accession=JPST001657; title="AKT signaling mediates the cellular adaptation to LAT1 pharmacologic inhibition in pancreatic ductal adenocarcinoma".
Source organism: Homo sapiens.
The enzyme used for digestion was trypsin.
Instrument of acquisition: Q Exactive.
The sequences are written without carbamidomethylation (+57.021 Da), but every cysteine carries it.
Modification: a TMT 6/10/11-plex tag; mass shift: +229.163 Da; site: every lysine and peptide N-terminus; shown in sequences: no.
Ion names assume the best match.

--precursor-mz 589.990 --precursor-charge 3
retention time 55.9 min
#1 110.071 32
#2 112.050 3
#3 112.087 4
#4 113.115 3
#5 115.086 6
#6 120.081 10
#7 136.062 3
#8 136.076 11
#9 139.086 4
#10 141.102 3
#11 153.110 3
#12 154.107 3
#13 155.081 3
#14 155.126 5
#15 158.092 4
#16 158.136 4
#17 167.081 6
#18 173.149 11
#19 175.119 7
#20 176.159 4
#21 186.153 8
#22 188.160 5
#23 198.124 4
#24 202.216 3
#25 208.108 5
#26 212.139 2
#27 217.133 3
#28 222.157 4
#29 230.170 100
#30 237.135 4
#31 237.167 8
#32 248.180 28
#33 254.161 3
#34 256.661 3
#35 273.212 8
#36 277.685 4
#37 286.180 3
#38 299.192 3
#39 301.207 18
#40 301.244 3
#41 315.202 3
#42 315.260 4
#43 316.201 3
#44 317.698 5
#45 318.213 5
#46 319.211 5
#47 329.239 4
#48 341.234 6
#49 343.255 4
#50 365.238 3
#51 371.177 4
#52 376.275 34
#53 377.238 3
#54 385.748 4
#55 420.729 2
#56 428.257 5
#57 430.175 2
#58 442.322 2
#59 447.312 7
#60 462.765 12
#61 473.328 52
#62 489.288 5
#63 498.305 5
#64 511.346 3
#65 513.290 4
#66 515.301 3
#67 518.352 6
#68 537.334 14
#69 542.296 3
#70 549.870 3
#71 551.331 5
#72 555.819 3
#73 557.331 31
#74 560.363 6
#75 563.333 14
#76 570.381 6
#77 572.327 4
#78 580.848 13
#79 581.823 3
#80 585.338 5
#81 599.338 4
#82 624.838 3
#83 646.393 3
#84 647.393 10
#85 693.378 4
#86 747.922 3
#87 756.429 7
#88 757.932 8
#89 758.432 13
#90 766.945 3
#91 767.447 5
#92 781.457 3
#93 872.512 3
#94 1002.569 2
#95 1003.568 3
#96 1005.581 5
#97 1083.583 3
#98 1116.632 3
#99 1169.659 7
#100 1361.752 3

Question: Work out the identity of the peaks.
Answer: {"y_1": 376.275, "y_2": 473.328, "y_2^2": 237.167, "y_3": 560.363, "y_4": 647.393, "b_1": 301.207, "b_3^2": 277.685, "b_6^2": 428.257, "y_7-H3PO4": 872.512, "y_9-H3PO4": 1116.632, "b_3-NH3": 537.334, "b_4-NH3^2": 317.698, "b_5-NH3": 781.457, "b_7-H3PO4^2": 462.765, "b_9-H3PO4^2": 555.819, "b_10-H3PO4^2": 599.338, "a_1": 273.212, "precursor-H3PO4^3": 557.331, "imm. R-NH3": 112.087, "imm. F": 120.081, "cleaved tag": 230.170}

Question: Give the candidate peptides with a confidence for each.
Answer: APRPFGS[+79.9663]VSSPK
Certainty: confident

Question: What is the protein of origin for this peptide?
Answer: PDZ and LIM domain protein 5 (PDLIM5, Q96HC4), residues 128 to 139.